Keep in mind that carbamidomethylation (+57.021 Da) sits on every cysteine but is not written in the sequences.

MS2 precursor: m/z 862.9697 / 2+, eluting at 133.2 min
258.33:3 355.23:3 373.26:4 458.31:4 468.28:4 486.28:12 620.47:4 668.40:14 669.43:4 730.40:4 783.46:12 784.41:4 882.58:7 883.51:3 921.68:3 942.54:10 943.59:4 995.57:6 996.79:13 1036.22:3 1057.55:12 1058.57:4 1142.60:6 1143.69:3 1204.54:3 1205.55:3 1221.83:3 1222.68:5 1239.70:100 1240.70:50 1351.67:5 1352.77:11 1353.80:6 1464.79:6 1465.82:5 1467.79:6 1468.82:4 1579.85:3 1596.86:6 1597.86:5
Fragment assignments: 668.40 = y5+, 783.46 = y6+, 882.58 = y7+, 995.57 = y8+, 1142.60 = y9+, 1239.70 = y10+, 620.47 = y10++, 1352.77 = y11+, 1467.79 = y12+, 1596.86 = y13+, 258.33 = b2+, 373.26 = b3+, 486.28 = b4+, 730.40 = b6+, 942.54 = b8+, 1057.55 = b9+, 1204.54 = b10+, 1351.67 = b11+, 1464.79 = b12+, 1222.68 = y10-NH3+, 1579.85 = y13-NH3+, 355.23 = b3-H2O+, 468.28 = b4-H2O+, 458.31 = a4+, 669.43 = y5+ iso1, 784.41 = y6+ iso1, 883.51 = y7+ iso1, 943.59 = b8+ iso1, 1058.57 = b9+ iso1, 1143.69 = y9+ iso1, 1205.55 = b10+ iso1, 1240.70 = y10+ iso1, 1353.80 = y11+ iso1, 1465.82 = b12+ iso1, 1468.82 = y12+ iso1, 1597.86 = y13+ iso1
Peptide call: KEDIPFLVDFFLNK
Confidence: near certain
Also possible: none close
Mods: none
Calculated mass: 1723.9185 Da
Mass error: +3.7 ppm
Bonds covered: 12 of 13
Residues the ladder does not order: N13-K14

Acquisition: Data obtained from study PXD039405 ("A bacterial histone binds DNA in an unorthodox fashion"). Digestion enzyme: trypsin. For these spectra the fragmentation method was CID. Fragments were measured at unit resolution, so match them within 0.5 m/z.